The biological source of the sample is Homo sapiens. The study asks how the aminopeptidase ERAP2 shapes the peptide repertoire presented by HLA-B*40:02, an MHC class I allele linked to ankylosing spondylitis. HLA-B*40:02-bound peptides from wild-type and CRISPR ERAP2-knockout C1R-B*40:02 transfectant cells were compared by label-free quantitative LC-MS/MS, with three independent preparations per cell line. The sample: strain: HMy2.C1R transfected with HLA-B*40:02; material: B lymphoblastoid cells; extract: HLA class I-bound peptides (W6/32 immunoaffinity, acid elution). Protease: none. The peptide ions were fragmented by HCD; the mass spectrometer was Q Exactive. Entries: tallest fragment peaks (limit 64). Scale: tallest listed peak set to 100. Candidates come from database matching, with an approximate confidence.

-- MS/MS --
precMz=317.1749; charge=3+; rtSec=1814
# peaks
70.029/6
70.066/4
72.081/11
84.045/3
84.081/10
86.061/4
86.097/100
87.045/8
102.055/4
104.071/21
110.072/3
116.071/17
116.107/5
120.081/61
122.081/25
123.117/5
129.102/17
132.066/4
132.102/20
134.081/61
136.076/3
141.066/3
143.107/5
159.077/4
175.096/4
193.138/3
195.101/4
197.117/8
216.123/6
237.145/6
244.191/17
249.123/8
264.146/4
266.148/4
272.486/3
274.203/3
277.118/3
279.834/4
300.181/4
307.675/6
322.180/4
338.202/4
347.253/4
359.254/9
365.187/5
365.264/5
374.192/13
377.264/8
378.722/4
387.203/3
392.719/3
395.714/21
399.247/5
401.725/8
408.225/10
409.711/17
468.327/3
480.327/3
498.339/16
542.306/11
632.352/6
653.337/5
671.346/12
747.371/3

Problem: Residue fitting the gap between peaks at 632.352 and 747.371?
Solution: Gap 115.019: aspartate (D), residue mass 115.027.

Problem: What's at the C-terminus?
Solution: Leucine or isoleucine (L/I).

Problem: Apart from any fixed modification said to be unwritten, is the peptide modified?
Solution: No.

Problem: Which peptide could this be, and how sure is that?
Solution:
1) FERKADAL (near certain)

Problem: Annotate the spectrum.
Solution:
84.045  immonium E-H2O
84.081  immonium K-NH3
86.097  immonium L/I
102.055  immonium E
120.081  immonium F
132.102  y1
249.123  a2
277.118  b2
307.675  b5-H2O++
365.187  b6-H2O++
374.192  b6++
392.719  y7-H2O++
401.725  y7++
409.711  b7++
632.352  b5
747.371  b6

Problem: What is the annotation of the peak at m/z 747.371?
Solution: Assignment for m/z 747.371: b6, i.e. the first 6 residues (FERKAD), charge 1+.

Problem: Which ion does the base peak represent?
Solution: The signal at m/z 86.097 is annotated immonium L/I: the immonium ion of leucine or isoleucine.